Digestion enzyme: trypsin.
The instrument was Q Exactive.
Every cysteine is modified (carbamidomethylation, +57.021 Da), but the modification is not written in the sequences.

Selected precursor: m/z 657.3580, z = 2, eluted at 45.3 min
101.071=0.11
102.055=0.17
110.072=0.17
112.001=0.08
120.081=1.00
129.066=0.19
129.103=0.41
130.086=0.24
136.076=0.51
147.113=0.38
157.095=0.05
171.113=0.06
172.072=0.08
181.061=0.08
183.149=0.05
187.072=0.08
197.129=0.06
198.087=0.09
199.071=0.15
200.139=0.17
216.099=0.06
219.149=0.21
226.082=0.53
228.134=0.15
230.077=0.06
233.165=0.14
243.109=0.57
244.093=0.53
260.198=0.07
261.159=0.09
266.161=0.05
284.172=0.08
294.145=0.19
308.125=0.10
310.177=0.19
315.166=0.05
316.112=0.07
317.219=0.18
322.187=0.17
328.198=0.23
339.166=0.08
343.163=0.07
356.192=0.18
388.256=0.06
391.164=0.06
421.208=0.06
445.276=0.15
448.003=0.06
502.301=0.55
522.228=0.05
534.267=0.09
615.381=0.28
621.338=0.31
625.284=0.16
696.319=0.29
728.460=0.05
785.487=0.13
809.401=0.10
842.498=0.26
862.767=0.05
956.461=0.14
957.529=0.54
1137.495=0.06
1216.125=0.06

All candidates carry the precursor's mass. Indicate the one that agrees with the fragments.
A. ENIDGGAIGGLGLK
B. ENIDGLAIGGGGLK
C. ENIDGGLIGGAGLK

Candidate C: ENIDGGLIGGAGLK. Matched b and y ions stand at 8 for A, 7 for B and 12 for C.

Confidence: 99%
Ions assigned:
102.055	a1
129.103	y1-H2O
130.086	y1-NH3
147.113	y1
216.099	a2
226.082	b2-H2O
228.134	GGL internal
230.077	DGG internal
243.109	GGAG internal
244.093	b2
260.198	y2
317.219	y3
339.166	b3-H2O
343.163	NID internal
388.256	y4
445.276	y5
502.301	y6
615.381	y7
728.460	y8
785.487	y9
842.498	y10
957.529	y11